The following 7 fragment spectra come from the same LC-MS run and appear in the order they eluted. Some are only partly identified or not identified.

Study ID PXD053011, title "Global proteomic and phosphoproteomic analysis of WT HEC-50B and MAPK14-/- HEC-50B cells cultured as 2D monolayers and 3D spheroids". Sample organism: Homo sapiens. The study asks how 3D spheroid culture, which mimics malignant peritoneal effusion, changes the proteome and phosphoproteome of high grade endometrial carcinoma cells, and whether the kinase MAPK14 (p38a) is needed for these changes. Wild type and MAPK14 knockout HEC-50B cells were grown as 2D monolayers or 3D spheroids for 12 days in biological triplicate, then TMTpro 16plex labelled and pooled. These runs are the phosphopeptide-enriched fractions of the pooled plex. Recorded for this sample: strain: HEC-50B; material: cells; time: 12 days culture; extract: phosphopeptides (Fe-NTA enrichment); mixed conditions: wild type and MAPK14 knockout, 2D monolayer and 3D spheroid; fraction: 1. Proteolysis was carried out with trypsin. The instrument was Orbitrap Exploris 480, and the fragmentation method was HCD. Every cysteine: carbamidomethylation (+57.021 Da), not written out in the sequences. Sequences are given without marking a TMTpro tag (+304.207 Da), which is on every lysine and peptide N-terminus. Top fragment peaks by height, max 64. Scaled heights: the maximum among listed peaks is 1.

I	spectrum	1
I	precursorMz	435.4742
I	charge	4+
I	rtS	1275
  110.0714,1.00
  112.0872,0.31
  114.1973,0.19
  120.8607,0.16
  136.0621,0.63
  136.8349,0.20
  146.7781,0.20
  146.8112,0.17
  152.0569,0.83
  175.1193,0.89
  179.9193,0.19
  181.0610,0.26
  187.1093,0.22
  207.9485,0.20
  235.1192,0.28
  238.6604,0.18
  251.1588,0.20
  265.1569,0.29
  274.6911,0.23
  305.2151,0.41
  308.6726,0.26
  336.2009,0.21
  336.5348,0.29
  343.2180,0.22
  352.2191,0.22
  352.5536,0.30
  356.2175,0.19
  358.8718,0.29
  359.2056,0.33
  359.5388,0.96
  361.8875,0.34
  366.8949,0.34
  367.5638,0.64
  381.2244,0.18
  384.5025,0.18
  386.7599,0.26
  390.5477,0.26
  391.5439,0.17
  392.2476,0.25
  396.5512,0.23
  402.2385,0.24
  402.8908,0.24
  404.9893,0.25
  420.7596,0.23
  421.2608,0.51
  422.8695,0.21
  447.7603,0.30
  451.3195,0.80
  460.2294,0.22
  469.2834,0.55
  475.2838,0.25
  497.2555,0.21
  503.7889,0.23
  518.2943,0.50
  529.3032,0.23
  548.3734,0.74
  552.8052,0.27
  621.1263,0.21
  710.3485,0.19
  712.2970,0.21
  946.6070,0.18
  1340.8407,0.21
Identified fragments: {"y1 +K": 451.3195, "y2 +P": 548.3734, "y2^2": 274.6911, "y3^2 +H": 343.2180, "b1 +S": 392.2476, "b2 +H": 529.3032, "b2^2": 265.1569, "b3^2 +S": 308.6726, "H immonium": 110.0714, "intact tag": 305.2151}
Hits:
1. SHSSSS(ph)PHPK, 60%
2. SHSSS(ph)SPHPK, 15%
3. SHSS(ph)SSPHPK, 15%
The peaks do not settle the modification site.
Organism: Homo sapiens

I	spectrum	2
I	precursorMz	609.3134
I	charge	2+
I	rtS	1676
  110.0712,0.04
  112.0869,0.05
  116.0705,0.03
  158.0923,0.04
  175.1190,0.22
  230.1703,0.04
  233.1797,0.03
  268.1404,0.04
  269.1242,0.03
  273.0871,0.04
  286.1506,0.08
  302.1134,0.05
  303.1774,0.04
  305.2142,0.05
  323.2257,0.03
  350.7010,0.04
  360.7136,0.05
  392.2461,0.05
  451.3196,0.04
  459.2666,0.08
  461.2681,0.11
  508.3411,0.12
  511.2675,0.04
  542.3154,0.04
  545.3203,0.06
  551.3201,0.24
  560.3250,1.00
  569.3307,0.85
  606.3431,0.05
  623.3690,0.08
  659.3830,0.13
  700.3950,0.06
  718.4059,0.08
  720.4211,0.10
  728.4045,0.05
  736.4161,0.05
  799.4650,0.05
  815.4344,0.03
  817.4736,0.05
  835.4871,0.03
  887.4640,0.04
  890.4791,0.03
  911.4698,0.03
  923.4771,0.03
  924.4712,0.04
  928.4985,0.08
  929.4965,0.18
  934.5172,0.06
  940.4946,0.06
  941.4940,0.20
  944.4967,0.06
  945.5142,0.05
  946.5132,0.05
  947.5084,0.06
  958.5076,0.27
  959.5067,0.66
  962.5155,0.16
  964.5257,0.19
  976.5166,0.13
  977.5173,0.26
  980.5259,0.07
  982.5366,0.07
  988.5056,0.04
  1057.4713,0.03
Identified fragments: {"y1 +R": 175.1190, "y2 +Q": 303.1774, "y4 +GV": 459.2666, "y6 +VT": 659.3830, "b1 +S": 392.2461, "y1-NH3": 158.0923, "y2-NH3": 286.1506, "y7-H3PO4": 728.4045, "b2-H3PO4": 461.2681, "b5-H3PO4": 718.4059, "b6-H3PO4": 817.4736, "R-NH3 immonium": 112.0869, "intact tag": 305.2142}
Hits:
1. SS(ph)VTGVQR, 98%
Calculated monoisotopic mass: 1216.6138 Da; Explained intensity: 15%; Backbone bonds with an ion: 5 of 7; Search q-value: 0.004

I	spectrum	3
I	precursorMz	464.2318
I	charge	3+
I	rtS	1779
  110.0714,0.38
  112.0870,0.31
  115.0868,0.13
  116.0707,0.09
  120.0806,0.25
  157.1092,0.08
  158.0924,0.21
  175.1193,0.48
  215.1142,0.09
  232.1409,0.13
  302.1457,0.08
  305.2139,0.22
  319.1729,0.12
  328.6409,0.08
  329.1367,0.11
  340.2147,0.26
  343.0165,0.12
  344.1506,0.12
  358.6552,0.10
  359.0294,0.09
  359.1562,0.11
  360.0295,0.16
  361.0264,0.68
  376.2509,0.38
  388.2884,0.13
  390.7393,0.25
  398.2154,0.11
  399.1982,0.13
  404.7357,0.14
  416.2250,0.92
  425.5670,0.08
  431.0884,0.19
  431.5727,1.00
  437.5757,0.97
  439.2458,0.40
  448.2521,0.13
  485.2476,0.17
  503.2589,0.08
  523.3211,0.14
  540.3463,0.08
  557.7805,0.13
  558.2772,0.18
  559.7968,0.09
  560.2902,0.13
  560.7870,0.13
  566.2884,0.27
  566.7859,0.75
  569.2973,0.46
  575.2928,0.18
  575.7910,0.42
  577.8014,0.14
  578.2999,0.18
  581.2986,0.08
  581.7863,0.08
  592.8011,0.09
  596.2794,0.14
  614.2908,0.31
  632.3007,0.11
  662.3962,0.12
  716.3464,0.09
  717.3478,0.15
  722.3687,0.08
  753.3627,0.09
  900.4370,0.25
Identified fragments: {"y1 +R": 175.1193, "y2 +G": 232.1409, "y3 +S": 319.1729, "y4 +P": 416.2250, "b1 +A": 376.2509, "b2 +F": 523.3211, "b3^2 +R": 340.2147, "b4^2 +E": 404.7357, "y1-H2O": 157.1092, "y1-NH3": 158.0924, "y2-NH3": 215.1142, "y3-NH3": 302.1457, "y4-H2O": 398.2154, "y4-NH3": 399.1982, "y5-H3PO4": 485.2476, "y6-H3PO4": 614.2908, "b3-NH3": 662.3962, "b5-H3PO4^2": 439.2458, "b8-H3PO4^2": 559.7968, "precursor-H3PO4^3": 431.5727, "R-NH3 immonium": 112.0870, "F immonium": 120.0806, "intact tag": 305.2139}
Hits:
1. AFRES(ph)PSGR, 99%
Calculated monoisotopic mass: 1389.6727 Da; Explained intensity: 43%; Backbone bonds with an ion: 8 of 8; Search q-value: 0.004; Organism: Homo sapiens

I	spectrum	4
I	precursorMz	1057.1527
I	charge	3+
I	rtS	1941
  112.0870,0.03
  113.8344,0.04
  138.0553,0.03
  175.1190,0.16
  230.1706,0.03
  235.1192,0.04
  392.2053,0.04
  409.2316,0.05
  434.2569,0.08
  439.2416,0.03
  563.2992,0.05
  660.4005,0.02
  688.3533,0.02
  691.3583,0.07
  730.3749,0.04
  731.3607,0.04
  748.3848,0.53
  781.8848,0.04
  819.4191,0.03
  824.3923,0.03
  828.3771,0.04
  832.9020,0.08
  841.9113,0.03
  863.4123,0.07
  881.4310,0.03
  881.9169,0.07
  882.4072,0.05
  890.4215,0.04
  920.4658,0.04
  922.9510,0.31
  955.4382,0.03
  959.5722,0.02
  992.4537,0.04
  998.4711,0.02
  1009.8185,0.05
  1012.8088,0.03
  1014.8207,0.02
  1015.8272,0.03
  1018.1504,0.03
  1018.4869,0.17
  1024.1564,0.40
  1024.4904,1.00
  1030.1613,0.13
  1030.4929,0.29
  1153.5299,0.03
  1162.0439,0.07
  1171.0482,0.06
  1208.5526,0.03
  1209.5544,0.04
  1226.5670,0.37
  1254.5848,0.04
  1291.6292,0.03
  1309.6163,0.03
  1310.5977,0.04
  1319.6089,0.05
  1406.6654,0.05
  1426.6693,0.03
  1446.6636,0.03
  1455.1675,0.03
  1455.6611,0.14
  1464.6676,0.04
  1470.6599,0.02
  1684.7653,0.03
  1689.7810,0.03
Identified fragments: {"y1 +R": 175.1190, "y3 +PH": 409.2316, "y7": 748.3848, "y8 +D": 863.4123, "y9 +E": 992.4537, "y11 +PH": 1226.5670, "b1 +E": 434.2569, "b2 +E": 563.2992, "b4 +GA": 691.3583, "b5 +Q": 819.4191, "b6 +T": 920.4658, "b9 +LEE": 1291.6292, "b10 +D": 1406.6654, "b11^2 +R": 781.8848, "b13^2 +AQ": 881.4310, "y3-NH3": 392.2053, "y7-NH3": 731.3607, "y11-H2O": 1208.5526, "y15-H3PO4^2": 832.9020, "y16-H3PO4^2": 890.4215, "y23-H3PO4^2": 1254.5848, "b14-H3PO4^2": 922.9510, "b18-H3PO4^2": 1162.0439, "precursor-H3PO4^3": 1024.1564, "internal PH": 235.1192, "R-NH3 immonium": 112.0870, "precursor-H3PO4^3 13C": 1024.4904, "y11-H2O 13C": 1209.5544}
Hits:
1. EEGAQTLEEDRAQT(ph)PHEDGGPQPHR selected as M+1, 99%
Calculated monoisotopic mass: 3167.4230 Da; Explained intensity: 68%; Backbone bonds with an ion: 15 of 24; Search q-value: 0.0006; Organism: Homo sapiens

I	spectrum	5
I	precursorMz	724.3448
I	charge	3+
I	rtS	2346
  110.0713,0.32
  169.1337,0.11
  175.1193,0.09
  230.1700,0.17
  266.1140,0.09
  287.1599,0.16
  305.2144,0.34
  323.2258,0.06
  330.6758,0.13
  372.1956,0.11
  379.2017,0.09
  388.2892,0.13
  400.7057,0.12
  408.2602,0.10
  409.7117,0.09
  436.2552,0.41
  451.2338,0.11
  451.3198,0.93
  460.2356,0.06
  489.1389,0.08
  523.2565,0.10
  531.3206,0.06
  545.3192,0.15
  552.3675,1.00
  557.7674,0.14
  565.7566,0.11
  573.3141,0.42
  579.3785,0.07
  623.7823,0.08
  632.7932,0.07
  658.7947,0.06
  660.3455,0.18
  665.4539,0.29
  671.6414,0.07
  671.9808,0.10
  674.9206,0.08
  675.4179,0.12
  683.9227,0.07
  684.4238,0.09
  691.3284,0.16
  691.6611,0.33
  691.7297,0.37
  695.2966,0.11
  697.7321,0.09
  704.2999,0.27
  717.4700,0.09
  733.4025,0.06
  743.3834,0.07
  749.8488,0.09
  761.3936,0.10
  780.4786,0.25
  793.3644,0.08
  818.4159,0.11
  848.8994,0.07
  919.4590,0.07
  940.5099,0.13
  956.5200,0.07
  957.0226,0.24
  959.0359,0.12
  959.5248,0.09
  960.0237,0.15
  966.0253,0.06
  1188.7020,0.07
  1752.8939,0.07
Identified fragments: {"y1 +K": 451.3198, "y2 +T": 552.3675, "y3 +L": 665.4539, "y4 +D": 780.4786, "y5 +C": 940.5099, "b1 +M": 436.2552, "b2 +H": 573.3141, "b2^2": 287.1599, "b3 +S": 660.3455, "b3^2": 330.6758, "b4 +T": 761.3936, "b5 +G": 818.4159, "b5^2": 409.7117, "b6 +T": 919.4590, "b6^2": 460.2356, "b4-H2O": 743.3834, "b4-H2O^2": 372.1956, "b5-H2O^2": 400.7057, "b6-H2O^2": 451.2338, "b8-H3PO4^2": 523.2565, "b11-H3PO4^2": 704.2999, "a1": 408.2602, "a2": 545.3192, "a4": 733.4025, "H immonium": 110.0713, "intact tag": 305.2144}
Hits:
1. MHSTGTGS(ph)SCDLTK selected as M+1, 85%
2. MHSTGTGSS(ph)CDLTK selected as M+1, 10%
The peaks do not settle the modification site.
Calculated monoisotopic mass: 2169.0093 Da; Explained intensity: 59%; Backbone bonds with an ion: 11 of 13; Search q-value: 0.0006; Organism: Homo sapiens

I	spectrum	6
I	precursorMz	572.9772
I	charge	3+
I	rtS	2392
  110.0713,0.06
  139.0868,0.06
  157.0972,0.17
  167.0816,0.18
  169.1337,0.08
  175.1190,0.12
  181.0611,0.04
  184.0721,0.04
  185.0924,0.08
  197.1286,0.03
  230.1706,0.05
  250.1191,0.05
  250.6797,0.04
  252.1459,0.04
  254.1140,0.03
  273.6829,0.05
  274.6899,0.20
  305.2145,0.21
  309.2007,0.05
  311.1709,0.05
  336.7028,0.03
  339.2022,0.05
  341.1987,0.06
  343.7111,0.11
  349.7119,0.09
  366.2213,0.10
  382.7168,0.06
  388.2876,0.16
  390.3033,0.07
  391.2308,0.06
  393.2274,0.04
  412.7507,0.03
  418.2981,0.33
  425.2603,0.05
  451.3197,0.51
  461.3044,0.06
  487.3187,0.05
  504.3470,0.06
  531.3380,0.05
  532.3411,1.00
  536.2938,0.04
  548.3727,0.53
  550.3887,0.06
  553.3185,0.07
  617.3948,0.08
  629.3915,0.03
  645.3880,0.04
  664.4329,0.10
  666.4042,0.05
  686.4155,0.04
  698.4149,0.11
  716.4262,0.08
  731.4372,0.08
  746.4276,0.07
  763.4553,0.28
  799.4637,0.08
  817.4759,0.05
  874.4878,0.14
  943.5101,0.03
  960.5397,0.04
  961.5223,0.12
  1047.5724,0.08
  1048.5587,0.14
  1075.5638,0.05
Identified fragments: {"y1 +K": 451.3197, "y2 +P": 548.3727, "y2^2": 274.6899, "b1 +I": 418.2981, "b2 +N": 532.3411, "b3 +P": 629.3915, "b4 +S": 716.4262, "b5 +T": 817.4759, "y3-H3PO4": 617.3948, "y3-H3PO4^2": 309.2007, "y4-H3PO4": 731.4372, "y4-H3PO4^2": 366.2213, "b4-H2O": 698.4149, "b5-H2O": 799.4637, "a1": 390.3033, "a2": 504.3470, "internal PS-CO": 157.0972, "internal PS-H2O": 167.0816, "internal PS": 185.0924, "intact tag": 305.2145}
Hits:
1. INPSTANS(ph)PK, 99%
Calculated monoisotopic mass: 1715.9104 Da; Explained intensity: 57%; Backbone bonds with an ion: 7 of 9; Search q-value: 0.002; Organism: Homo sapiens

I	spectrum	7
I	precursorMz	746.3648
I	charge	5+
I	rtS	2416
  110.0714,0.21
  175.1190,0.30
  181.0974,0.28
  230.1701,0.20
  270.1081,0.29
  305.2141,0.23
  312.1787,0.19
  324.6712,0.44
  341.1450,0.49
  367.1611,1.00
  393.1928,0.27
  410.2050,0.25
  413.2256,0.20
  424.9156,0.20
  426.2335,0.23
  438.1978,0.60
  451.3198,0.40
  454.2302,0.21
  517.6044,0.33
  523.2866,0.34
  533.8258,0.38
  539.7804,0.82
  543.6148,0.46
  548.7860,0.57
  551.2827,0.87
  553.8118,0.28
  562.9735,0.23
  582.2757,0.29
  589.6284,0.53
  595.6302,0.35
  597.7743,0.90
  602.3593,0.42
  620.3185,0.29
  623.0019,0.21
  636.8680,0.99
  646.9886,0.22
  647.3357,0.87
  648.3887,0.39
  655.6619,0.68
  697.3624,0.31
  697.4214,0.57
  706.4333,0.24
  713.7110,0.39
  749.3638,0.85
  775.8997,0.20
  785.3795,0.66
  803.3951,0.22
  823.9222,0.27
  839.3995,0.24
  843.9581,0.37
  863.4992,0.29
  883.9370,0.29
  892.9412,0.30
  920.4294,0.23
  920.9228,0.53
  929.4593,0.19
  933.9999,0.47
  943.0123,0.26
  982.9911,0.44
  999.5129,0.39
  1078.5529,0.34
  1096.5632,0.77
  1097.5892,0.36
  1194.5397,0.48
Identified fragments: {"y1 +R": 175.1190, "y2 +H": 312.1787, "y3 +T": 413.2256, "y5 +PH": 647.3357, "y10": 1194.5397, "y10^2": 597.7743, "y16^3": 582.2757, "b4^2": 533.8258, "b5^2 +H": 602.3593, "b10^2": 892.9412, "b10^3": 595.6302, "y7-H3PO4": 803.3951, "y9-H3PO4": 999.5129, "y10-H3PO4": 1096.5632, "y10-H3PO4^2": 548.7860, "y16-H3PO4^2": 823.9222, "b6-H3PO4^2": 636.8680, "b8-H2O^2": 775.8997, "b10-H3PO4^2": 843.9581, "b10-H2O^2": 883.9370, "b12-H3PO4^2": 943.0123, "b12-H2O^2": 982.9911, "internal PGD": 270.1081, "internal PGDA": 341.1450, "internal PPGD": 367.1611, "internal PPGDA": 438.1978, "internal PGDAL": 454.2302, "internal PPGDAL": 551.2827, "H immonium": 110.0714, "intact tag": 305.2141}
Hits:
1. NSQKHS(ph)PTSEPTPPGDALPPVSS(ph)PHTHR selected as M+1, 75%
2. NSQKHS(ph)PTSEPTPPGDALPPVS(ph)SPHTHR selected as M+1, 10%
3. another sequence or form, 15%
The peaks do not settle the modification site.
Organism: Homo sapiens